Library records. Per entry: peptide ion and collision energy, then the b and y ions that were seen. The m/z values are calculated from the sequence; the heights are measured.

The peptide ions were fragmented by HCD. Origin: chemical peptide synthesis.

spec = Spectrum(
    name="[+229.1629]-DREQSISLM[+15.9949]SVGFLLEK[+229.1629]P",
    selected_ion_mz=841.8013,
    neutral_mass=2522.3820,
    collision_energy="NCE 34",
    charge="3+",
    ms2={116.071: (70, "y_1+"), 345.197: (160, "b_1+"), 423.219: (120, "b_5++"), 473.328: (999, "y_2+"), 479.761: (110, "b_6++"), 523.277: (529, "b_7++"), 579.819: (539, "b_8++"), 602.371: (729, "y_3+"), 653.337: (679, "b_9++"), 696.853: (719, "b_10++"), 715.455: (889, "y_4+"), 746.387: (320, "b_11++"), 774.898: (659, "b_12++"), 828.539: (480, "y_5+"), 848.432: (400, "b_13++"), 904.974: (230, "b_14++"), 958.516: (110, "b_6+"), 975.608: (160, "y_6+"), 1026.038: (90, "b_16++"), 1032.629: (759, "y_7+"), 1131.698: (110, "y_8+"), 1158.632: (130, "b_8+")}
)

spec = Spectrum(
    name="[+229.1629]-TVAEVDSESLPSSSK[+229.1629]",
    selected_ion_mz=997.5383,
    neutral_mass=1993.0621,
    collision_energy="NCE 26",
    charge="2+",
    ms2={331.218: (150, "b_1+"), 376.276: (110, "y_1+"), 430.286: (210, "b_2+"), 463.308: (90, "y_2+"), 501.323: (160, "b_3+"), 550.340: (70, "y_3+"), 630.366: (280, "b_4+"), 637.372: (30, "y_4+"), 729.434: (230, "b_5+"), 734.425: (999, "y_5+"), 844.461: (529, "b_6+"), 847.509: (110, "y_6+"), 931.493: (70, "b_7+"), 934.541: (230, "y_7+"), 1060.536: (190, "b_8+"), 1063.583: (60, "y_8+"), 1147.568: (160, "b_9+"), 1150.615: (410, "y_9+"), 1260.652: (310, "b_10+"), 1265.642: (180, "y_10+"), 1364.711: (110, "y_11+"), 1444.737: (20, "b_12+"), 1493.753: (70, "y_12+"), 1531.769: (10, "b_13+"), 1564.790: (100, "y_13+"), 1618.801: (20, "b_14+"), 1663.859: (40, "y_14+")}
)

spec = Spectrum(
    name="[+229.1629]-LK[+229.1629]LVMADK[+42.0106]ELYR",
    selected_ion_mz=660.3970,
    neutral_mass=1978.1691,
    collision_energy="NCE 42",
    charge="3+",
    ms2={175.119: (969, "y_1+"), 338.182: (190, "y_2+"), 343.254: (400, "b_1+"), 350.760: (769, "b_2++"), 407.302: (999, "b_3++"), 451.266: (380, "y_3+"), 456.836: (739, "b_4++"), 522.356: (350, "b_5++"), 557.875: (160, "b_6++"), 580.309: (120, "y_4+"), 615.388: (699, "b_7++"), 750.414: (939, "y_5+"), 764.962: (290, "b_9++"), 813.596: (80, "b_3+"), 818.968: (120, "y_11++"), 821.504: (20, "b_10++"), 865.441: (120, "y_6+"), 903.036: (30, "b_11++"), 936.479: (210, "y_7+"), 1043.705: (30, "b_5+"), 1067.519: (310, "y_8+"), 1166.587: (160, "y_9+"), 1229.769: (50, "b_7+"), 1279.672: (130, "y_10+"), 1399.875: (20, "b_8+")}
)

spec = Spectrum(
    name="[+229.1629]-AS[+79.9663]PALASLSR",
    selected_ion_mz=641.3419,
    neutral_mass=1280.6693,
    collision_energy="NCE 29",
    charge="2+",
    ms2={175.119: (120, "y_1+"), 262.151: (30, "y_2+"), 301.207: (110, "b_1+"), 375.235: (20, "y_3+"), 462.267: (40, "y_4+"), 468.206: (380, "b_2+"), 533.304: (80, "y_5+"), 636.296: (70, "b_4+"), 646.388: (60, "y_6+"), 717.425: (10, "y_7+"), 749.380: (50, "b_5+"), 814.478: (999, "y_8+"), 820.417: (50, "b_6+"), 981.477: (10, "y_9+")}
)

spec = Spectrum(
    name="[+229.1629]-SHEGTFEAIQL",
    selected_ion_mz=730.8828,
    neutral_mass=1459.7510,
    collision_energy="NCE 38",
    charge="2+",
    ms2={132.102: (80, "y_1+"), 260.160: (80, "y_2+"), 317.202: (110, "b_1+"), 371.190: (410, "b_5++"), 444.724: (240, "b_6++"), 454.261: (220, "b_2+"), 509.246: (999, "b_7++"), 544.764: (529, "b_8++"), 583.304: (170, "b_3+"), 640.325: (120, "b_4+"), 741.373: (250, "b_5+"), 888.441: (100, "b_6+"), 1017.484: (290, "b_7+"), 1088.521: (260, "b_8+"), 1201.605: (40, "b_9+")}
)

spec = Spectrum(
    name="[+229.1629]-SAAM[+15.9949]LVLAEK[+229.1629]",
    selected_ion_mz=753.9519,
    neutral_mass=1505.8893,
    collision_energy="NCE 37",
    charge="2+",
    ms2={317.202: (500, "b_1+"), 376.276: (999, "y_1+"), 388.239: (549, "b_2+"), 459.276: (739, "b_3+"), 505.318: (529, "y_2+"), 560.336: (20, "y_8++"), 576.355: (869, "y_3+"), 606.312: (260, "b_4+"), 689.440: (729, "y_4+"), 719.396: (250, "b_5+"), 788.508: (450, "y_5+"), 818.464: (190, "b_6+"), 901.592: (260, "y_6+"), 931.548: (100, "b_7+"), 1002.586: (60, "b_8+"), 1131.628: (50, "b_9+"), 1190.702: (20, "y_9+")}
)